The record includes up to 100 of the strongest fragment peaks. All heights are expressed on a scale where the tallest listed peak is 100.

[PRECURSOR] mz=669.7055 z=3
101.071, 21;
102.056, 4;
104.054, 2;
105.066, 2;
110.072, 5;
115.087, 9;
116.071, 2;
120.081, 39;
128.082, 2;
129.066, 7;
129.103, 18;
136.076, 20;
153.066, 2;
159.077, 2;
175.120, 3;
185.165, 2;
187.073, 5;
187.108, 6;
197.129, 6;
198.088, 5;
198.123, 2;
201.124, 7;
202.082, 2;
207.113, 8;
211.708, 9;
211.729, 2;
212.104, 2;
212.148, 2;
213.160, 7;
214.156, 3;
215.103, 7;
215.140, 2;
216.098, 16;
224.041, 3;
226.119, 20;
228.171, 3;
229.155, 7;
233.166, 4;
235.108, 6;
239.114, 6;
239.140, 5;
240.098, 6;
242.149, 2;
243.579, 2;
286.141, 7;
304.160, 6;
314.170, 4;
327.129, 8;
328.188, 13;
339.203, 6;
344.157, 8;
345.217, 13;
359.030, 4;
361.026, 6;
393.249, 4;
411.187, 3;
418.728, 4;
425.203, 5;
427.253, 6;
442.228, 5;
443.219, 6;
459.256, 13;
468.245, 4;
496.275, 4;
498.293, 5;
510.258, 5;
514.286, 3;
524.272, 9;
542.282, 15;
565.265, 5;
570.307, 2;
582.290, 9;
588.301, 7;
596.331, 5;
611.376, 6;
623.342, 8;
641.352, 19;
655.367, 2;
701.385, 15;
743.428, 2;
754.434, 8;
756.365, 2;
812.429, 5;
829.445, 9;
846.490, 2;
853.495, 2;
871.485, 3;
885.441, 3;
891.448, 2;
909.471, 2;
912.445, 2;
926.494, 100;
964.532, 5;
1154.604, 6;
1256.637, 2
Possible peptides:
- E[+14.0157]LADVVLVDIPQLENPTK [likely, 80%]
- ELAD[+14.0157]VVLVDIPQLENPTK [unlikely, 5%]
These differ only in where the modification sits.
Ion assignments under the best match: y3 at 345.217, y4 at 459.256, y5 at 588.301, y6 at 701.385, y7 at 829.445, y8 at 926.494, y10 at 1154.604, b3 at 328.188, b4 at 443.219, b5 at 542.282, b6 at 641.352, b7 at 754.434, b8 at 853.495, y1-H2O at 129.103, y4-NH3 at 442.228, y5-NH3++ at 286.141, y7-NH3 at 812.429, y8-NH3 at 909.471, b2-H2O at 239.140, b4-H2O at 425.203, b5-H2O at 524.272, b6-H2O at 623.342, a1 at 116.071, a2 at 229.155, a5 at 514.286, int(AD-CO) at 159.077, int(VL-CO) at 185.165, int(AD) at 187.073, int(DV-CO) at 187.108, int(PQ-CO) at 198.123, int(NP) at 212.104, int(VL) at 213.160, int(QL-CO) at 214.156, int(DV) at 215.103, int(PQ) at 226.119, int(QL) at 242.149, int(DVV) at 314.170, int(IPQ) at 339.203, int(DVVL) at 427.253, int(PQLE) at 468.245, int(PQLEN) at 582.290, imm. Q at 101.071, imm. E at 102.056

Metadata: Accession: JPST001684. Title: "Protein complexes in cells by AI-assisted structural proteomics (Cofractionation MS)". The origin of the sample is Bacillus subtilis subsp. subtilis str. 168. Recorded for this sample: strain: 168. Proteolysis: trypsin. The mass spectrometer used for acquisition was Q Exactive.